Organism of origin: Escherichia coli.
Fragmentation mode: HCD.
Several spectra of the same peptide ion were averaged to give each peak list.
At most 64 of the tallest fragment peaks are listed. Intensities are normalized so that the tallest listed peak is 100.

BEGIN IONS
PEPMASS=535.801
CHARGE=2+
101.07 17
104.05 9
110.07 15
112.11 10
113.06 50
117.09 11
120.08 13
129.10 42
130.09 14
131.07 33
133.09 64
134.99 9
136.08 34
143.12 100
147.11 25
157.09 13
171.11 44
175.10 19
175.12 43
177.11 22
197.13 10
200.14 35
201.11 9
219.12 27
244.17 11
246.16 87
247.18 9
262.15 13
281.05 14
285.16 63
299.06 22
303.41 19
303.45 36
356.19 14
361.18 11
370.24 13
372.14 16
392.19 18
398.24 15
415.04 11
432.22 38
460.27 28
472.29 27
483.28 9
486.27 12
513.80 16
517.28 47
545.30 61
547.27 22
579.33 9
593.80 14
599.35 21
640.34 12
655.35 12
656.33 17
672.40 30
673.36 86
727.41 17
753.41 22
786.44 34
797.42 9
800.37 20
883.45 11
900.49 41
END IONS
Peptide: GINLQIADAR
Confidence: near certain
Could also be: -
Share of listed intensity explained: 43%; Backbone bonds with an ion: 8 of 9; Order not shown by the fragments: G1-I2
Annotation:
m/z 175.12: y1
m/z 246.16: y2
m/z 361.18: y3
m/z 432.22: y4
m/z 545.30: y5
m/z 673.36: y6
m/z 786.44: y7
m/z 900.49: y8
m/z 171.11: b2
m/z 285.16: b3
m/z 398.24: b4
m/z 655.35: y6-18
m/z 656.33: y6-17
m/z 883.45: y8-17
m/z 143.12: a2
m/z 370.24: a4
m/z 356.19: internal-NLQ
m/z 101.07: immonium Q